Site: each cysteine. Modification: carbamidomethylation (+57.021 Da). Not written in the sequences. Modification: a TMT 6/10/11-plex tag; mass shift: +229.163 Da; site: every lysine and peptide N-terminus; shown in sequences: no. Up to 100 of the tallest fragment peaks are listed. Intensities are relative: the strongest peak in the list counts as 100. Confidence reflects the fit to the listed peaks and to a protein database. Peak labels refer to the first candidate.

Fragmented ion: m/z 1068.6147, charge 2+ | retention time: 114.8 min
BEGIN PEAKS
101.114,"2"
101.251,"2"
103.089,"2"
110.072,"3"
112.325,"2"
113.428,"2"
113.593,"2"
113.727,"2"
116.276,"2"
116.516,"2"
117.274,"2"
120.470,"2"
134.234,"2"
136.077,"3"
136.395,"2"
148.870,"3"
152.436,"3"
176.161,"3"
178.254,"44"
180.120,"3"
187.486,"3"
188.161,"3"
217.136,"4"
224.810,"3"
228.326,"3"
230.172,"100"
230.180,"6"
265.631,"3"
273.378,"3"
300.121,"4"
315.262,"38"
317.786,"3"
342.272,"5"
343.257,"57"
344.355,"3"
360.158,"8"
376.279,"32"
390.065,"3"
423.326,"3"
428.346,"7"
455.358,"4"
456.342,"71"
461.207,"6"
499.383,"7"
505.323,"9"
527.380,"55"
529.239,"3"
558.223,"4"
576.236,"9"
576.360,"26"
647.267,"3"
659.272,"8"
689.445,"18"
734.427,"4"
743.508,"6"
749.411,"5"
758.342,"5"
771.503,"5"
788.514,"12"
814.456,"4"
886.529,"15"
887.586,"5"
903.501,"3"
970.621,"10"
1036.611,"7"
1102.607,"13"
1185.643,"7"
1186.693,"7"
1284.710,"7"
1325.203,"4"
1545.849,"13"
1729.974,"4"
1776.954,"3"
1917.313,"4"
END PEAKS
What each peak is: 376.279 = y1 +K, 505.323 = y2 +E, 576.360 = y3 +A, 689.445 = y4 +L, 788.514 = y5 +V, 887.586 = y6 +V, 343.257 = b1 +I, 456.342 = b2 +L, 527.380 = b3 +A, 771.503 = b5 +PF, 886.529 = b6 +D, 1102.607 = b8 +TD, 970.621 = y7-64, 1186.693 = y9-64, 1545.849 = y12-64, 1729.974 = y14-64, 1776.954 = y14-17, 1185.643 = b9-64, 1284.710 = b10-64, 315.262 = a1, 428.346 = a2, 499.383 = a3, 743.508 = a5, 1036.611 = parent-64^2, 360.158 = internal PFD, 461.207 = internal PFDT, 576.236 = internal PFDTD, 230.172 = whole tag
Shortlist:
1. ILAPFDTDM[Oxidation]VVLAEK (high, 99%)
Mass error: +9.1 ppm | Explained intensity: 75% | Species: Desulfitobacterium hafniense | Residues whose order the peaks leave open: P4-F5, T7-D8

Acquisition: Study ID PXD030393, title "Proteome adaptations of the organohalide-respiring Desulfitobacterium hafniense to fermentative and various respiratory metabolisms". Sample source (organism): Desulfitobacterium hafniense DCB-2. Recorded for this sample: strain: DCB-2; material: cells; extract: OFF-Gel peptide fraction; fraction: 01. Digestion: trypsin. These are HCD spectra acquired on Orbitrap Fusion Lumos.